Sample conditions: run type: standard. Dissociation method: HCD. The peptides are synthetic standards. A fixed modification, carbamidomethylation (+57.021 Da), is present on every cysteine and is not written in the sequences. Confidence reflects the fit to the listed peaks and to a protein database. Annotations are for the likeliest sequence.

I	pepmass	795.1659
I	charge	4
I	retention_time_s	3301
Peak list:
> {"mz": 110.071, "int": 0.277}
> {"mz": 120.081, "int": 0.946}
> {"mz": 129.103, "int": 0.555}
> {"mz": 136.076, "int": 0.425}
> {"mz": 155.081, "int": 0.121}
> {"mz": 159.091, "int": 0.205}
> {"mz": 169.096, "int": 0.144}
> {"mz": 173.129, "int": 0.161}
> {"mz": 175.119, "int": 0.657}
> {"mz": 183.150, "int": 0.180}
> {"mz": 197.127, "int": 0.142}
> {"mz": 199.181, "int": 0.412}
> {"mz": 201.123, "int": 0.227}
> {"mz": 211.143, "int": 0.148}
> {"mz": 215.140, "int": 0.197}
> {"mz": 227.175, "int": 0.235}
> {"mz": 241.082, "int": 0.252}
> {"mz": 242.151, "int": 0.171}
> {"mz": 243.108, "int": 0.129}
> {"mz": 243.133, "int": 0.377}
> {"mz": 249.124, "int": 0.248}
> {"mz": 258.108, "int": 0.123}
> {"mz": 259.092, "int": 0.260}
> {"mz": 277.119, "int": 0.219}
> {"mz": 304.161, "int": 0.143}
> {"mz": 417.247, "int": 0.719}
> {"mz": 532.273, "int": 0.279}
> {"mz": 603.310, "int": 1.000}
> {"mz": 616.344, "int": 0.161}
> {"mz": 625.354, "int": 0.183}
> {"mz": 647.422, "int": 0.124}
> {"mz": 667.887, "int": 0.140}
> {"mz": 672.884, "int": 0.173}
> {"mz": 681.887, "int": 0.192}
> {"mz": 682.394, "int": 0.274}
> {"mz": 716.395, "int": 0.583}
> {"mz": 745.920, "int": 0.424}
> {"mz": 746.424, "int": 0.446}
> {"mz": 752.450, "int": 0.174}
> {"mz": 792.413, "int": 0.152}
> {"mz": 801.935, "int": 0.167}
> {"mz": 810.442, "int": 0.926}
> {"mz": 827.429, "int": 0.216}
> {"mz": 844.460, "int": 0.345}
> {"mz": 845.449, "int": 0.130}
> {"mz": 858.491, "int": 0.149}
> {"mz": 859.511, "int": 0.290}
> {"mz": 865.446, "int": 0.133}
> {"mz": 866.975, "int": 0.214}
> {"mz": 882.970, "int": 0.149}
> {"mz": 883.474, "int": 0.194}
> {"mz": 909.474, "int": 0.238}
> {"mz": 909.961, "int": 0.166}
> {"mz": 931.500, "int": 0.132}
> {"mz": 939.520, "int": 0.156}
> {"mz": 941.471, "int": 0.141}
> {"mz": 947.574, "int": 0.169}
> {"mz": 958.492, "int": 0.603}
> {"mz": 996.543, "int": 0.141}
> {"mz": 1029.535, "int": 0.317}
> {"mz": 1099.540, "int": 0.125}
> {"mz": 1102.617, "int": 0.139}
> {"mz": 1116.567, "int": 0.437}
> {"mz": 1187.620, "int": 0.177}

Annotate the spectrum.
175.119  y1 +R
304.161  y2 +E
417.247  y3 +L
532.273  y4 +D
603.310  y5 +A
716.395  y6 +I
844.460  y7 +Q
958.492  y8 +N
1029.535  y9 +A
1116.567  y10 +S
227.175  b2 +LL
947.574  b8
625.354  b11^2 +QSS
681.887  b12^2 +L
745.920  b13^2 +Q
810.442  b14^2 +E
866.975  b15^2 +L
931.500  b16^2 +E
827.429  y7-17
941.471  y8-17
1099.540  y10-17
616.344  b11-18^2
672.884  b12-18^2
801.935  b14-17^2
199.181  a2
173.129  internal SL-28
201.123  internal SL
215.140  internal EL-28
241.082  internal EE-18
242.151  internal LQ
243.108  internal NQ
243.133  internal EL
258.108  internal QE
259.092  internal EE
110.071  H immonium
682.394  b12^2 M+1
746.424  b13^2 M+1

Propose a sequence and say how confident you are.
LLKDVQHLQSSLQELEEASANQIADLER (confidence 0.99)

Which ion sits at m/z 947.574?
The ion observed at m/z 947.574 is b8. It represents the first 8 residues (LLKDVQHL), charge 1+.

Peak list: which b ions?
b2, b8, b11, b12, b13, b14, b15 and b16.